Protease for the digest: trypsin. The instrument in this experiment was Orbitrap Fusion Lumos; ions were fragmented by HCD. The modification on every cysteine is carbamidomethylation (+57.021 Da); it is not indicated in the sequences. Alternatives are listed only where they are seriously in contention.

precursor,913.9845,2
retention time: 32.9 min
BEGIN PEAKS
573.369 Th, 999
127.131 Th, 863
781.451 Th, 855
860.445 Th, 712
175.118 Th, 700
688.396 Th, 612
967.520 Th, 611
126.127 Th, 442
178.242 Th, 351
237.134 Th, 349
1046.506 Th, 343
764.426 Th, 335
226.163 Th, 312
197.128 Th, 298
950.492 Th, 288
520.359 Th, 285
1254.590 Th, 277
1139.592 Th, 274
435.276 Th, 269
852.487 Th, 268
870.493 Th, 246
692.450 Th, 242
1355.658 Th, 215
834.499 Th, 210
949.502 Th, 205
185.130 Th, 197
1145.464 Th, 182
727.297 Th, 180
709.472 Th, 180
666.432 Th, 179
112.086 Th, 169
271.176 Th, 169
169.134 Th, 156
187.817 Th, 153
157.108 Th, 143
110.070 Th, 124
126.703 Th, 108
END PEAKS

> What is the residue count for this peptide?
Residues: 17.

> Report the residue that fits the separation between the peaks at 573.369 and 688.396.
Taking the difference yields 115.027, in agreement with aspartate (D), residue mass 115.027.

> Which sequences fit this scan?
1) RPVVITDAN(deam)GDDTIAIR	99%

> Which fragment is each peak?
mz,ion
112.086,R-17 immonium
157.108,y1-18
169.134,int PV-28
175.118,y1
185.130,int IA
197.128,int PV
226.163,a2
237.134,b2-17
271.176,y2-17
435.276,b4-17
573.369,y5
666.432,b6
688.396,y6
764.426,b7-17
781.451,b7
852.487,b8
860.445,y8
949.502,b9-18
950.492,b9-17
967.520,b9
1046.506,y10
1254.590,b12
1355.658,b13

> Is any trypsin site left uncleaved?
None.